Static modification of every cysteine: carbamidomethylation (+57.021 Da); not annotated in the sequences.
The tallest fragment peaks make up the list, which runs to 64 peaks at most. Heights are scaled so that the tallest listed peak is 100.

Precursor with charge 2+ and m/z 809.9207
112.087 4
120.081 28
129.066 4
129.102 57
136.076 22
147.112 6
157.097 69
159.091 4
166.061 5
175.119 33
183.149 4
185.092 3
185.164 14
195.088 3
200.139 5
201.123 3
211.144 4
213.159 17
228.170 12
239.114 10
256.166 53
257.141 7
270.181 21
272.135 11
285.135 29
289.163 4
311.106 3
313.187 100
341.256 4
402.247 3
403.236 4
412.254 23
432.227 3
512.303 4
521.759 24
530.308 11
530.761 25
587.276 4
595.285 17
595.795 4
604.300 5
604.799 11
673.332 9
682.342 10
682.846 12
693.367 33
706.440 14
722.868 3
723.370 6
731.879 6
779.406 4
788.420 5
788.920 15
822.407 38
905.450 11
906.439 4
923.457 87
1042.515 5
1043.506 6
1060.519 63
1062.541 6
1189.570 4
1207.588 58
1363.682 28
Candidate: [Carbamyl]-LVGVFHTEYGALNR
Probability: 0.99
Monoisotopic mass: 1617.8263 Da; Error: +0.3 ppm; Intensity explained: 85%; Bond coverage: 12 of 13; Source protein: Protein NipSnap homolog 3A (NIPSNAP3A, Q9UFN0); Location: 180-193; Observed mass: 1617.827 Da; Residues whose order the peaks leave open: G10-A11
Assigned peaks: imm. R-NH3 112.087 | imm. F 120.081 | int. GA 129.066 | a1 129.102 | imm. Y 136.076 | b1 157.097 | y1 175.119 | a2 228.170 | int. HT 239.114 | b2 256.166 | int. FH-CO 257.141 | y2-NH3 272.135 | int. FH 285.135 | y2 289.163 | b3 313.187 | y3 402.247 | int. VGVF 403.236 | b4 412.254 | y9-H2O++ 521.759 | y5 530.308 | y9++ 530.761 | y10-H2O++ 595.285 | y10-NH3++ 595.795 | y10++ 604.300 | y12-H2O++ 673.332 | y12++ 682.342 | y12++ isotope 682.846 | y6 693.367 | b13++ 722.868 | y13-NH3++ 723.370 | y13++ 731.879 | y7 822.407 | y8-H2O 905.450 | y8-NH3 906.439 | y8 923.457 | y9-H2O 1042.515 | y9-NH3 1043.506 | y9 1060.519 | y10-H2O 1189.570 | y10 1207.588 | y12 1363.682

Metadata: This sample is of Homo sapiens origin. Recorded for this sample: material: lung tissue; clinical group: lung squamous cell carcinoma tumor; method: label-free LC-MS/MS, Q Exactive, basic reversed-phase fractionation; fraction: bRPLC fraction 07. Digestion was done with trypsin. Fragmentation: HCD.